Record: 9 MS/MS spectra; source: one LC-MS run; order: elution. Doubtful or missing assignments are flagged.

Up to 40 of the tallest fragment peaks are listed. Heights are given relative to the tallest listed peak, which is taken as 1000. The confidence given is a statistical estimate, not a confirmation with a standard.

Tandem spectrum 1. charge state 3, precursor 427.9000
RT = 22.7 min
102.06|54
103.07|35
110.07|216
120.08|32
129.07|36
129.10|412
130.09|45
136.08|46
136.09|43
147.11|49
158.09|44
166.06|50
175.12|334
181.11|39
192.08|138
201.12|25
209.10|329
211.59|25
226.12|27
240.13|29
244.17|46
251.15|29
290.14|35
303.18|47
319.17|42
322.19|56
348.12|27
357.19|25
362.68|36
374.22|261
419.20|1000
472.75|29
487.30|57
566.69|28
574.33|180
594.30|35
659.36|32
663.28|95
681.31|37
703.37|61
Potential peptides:
  AHLEKESIAQR	99%
Theoretical neutral mass: 1280.6837 Da | Mass error: -4.3 ppm | Protein's organism: Homo sapiens | Observed mass: 1280.678 Da
Marked peaks: imm E (102.06), imm H (110.07), y1-NH3 (158.09), y1 (175.12), a2 (181.11), SI internal (201.12), b2 (209.10), b4^2+ (226.12), HL internal (251.15), y2 (303.18), b3 (322.19), y3-NH3 (357.19), y3 (374.22), y4 (487.30), y5 (574.33), y6 (703.37)

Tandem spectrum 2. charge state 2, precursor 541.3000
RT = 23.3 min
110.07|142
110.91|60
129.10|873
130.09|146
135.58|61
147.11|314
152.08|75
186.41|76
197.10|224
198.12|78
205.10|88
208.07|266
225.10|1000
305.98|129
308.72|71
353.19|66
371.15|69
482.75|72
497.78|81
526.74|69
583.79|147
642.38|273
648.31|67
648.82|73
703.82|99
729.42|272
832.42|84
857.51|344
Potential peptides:
  SHKSPADIVK	90%
Theoretical neutral mass: 1080.5928 Da | Mass error: -6.8 ppm | Protein's organism: Homo sapiens | Observed mass: 1080.585 Da
Marked peaks: imm H (110.07), y1-H2O (129.10), y1-NH3 (130.09), y1 (147.11), a2 (197.10), b2 (225.10), b3 (353.19), SPAD internal (371.15), y9^2+ (497.78), y6 (642.38), y7 (729.42), y8 (857.51)

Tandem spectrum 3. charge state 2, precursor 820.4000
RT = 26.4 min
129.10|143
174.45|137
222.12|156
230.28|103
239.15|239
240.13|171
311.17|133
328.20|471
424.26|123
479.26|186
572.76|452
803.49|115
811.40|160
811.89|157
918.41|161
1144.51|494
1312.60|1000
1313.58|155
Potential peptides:
  QKAPAPEAEDEEVAR	60%
Observed mass: 1638.785 Da
Marked peaks: b2-H2O (239.15), b2-NH3 (240.13), b3-NH3 (311.17), b3 (328.20), b5-NH3 (479.26), y10^2+ (572.76), prec-NH3^2+ (811.89), y8 (918.41), y10 (1144.51), y12 (1312.60)

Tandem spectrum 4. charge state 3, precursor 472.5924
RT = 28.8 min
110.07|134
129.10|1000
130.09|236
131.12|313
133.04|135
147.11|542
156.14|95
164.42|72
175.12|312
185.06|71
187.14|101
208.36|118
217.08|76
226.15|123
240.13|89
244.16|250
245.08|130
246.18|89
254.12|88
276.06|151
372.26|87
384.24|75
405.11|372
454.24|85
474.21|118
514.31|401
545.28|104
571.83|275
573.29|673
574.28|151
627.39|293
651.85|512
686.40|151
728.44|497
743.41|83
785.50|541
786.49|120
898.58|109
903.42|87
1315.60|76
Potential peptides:
  IC(cam)DEITGRVPKK	98%
Theoretical neutral mass: 1414.7602 Da | Mass error: -3.4 ppm | Protein's organism: Homo sapiens | Observed mass: 1414.755 Da
Marked peaks: y1-H2O (129.10), y1-NH3 (130.09), imm C(cam) (133.04), y1 (147.11), y3 (372.26), C(cam)DE internal (405.11), y9^2+ (514.31), y10^2+ (571.83), y11^2+ (651.85), y7 (785.50), y8 (898.58)

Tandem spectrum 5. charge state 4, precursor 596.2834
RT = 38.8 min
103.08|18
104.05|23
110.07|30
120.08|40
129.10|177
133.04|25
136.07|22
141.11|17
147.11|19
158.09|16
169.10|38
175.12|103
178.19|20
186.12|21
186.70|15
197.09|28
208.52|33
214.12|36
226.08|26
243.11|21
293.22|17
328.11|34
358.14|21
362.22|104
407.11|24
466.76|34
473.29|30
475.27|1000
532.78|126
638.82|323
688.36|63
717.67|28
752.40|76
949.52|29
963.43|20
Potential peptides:
  VNQDMC(cam)MKVPDDPEHLAARR	90%
Theoretical neutral mass: 2381.1039 Da | Mass error: +0.3 ppm | Protein's organism: Homo sapiens | Observed mass: 2381.104 Da
Marked peaks: imm M (104.05), imm H (110.07), imm C(cam) (133.04), y1-NH3 (158.09), y1 (175.12), a2 (186.12), b2-NH3 (197.09), b2 (214.12), PDD internal (328.11), NQD internal (358.14), y6^2+ (362.22), DMC(cam) internal (407.11), y8-NH3^2+ (466.76), y4 (473.29), y8^2+ (475.27), y9^2+ (532.78), y11^2+ (638.82), y12^2+ (688.36), y13^2+ (752.40)

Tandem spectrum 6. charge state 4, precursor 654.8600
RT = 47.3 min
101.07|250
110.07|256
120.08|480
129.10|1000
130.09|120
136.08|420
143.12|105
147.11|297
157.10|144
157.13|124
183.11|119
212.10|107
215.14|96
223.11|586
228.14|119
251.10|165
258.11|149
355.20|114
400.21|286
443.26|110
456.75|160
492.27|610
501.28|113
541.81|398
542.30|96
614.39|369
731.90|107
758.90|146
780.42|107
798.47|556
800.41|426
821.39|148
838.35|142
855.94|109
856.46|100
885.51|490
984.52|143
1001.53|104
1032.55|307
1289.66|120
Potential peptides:
  QVIHPNQIAVVQEQFSPSPEKIK	90%
Theoretical neutral mass: 2615.4071 Da | Mass error: +1.4 ppm | Protein's organism: Homo sapiens | Observed mass: 2615.411 Da
Marked peaks: a1 (101.07), imm H (110.07), imm F (120.08), y1-H2O (129.10), y1-NH3 (130.09), y1 (147.11), PN internal (212.10), b2 (228.14), QE internal (258.11), PEK internal (355.20), b7-H2O^2+ (400.21), y8^2+ (443.26), b8-H2O^2+ (456.75), b9-H2O^2+ (492.27), b9^2+ (501.28), b10-H2O^2+ (541.81), b10-NH3^2+ (542.30), y5 (614.39), y13^2+ (758.90), y7 (798.47), b7-NH3 (800.41), y8 (885.51), b9-NH3 (984.52), y11 (1289.66)

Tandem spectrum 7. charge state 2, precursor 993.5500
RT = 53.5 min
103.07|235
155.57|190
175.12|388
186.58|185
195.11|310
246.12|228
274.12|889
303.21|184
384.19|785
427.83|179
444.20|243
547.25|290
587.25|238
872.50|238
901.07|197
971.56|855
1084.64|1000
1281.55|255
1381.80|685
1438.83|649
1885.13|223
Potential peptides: no reliable match
Observed mass: 1985.085 Da

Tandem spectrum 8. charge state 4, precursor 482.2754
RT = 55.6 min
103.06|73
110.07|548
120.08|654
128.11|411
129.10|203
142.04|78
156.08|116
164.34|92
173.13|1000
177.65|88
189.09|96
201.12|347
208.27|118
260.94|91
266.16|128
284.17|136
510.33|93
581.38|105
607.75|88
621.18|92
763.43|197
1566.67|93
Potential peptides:
  VTSIADRLNVEFALIHK	90%
Theoretical neutral mass: 1925.0734 Da | Mass error: -0.5 ppm | Protein's organism: Homo sapiens | Observed mass: 1925.072 Da
Marked peaks: imm H (110.07), imm F (120.08), y1-H2O (129.10), a2 (173.13), TS internal (189.09), b2 (201.12), y2-H2O (266.16), y2 (284.17), y4 (510.33), y5 (581.38), y13^2+ (763.43)

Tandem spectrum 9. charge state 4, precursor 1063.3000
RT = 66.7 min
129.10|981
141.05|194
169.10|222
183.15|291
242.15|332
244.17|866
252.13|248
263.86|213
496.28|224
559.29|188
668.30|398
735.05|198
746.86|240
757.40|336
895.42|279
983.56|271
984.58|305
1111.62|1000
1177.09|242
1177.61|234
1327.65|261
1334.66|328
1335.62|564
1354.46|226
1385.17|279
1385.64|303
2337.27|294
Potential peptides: no reliable match
Observed mass: 4249.171 Da

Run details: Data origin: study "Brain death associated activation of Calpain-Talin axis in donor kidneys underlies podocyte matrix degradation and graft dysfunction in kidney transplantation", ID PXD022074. The sample was prepared from Homo sapiens. Experimental condition: run type: fraction series; material: kidney cortex biopsy, pooled; fraction: gel slice 16. Peptides were generated by digestion with trypsin. Measurements were performed with Q Exactive HF as the instrument.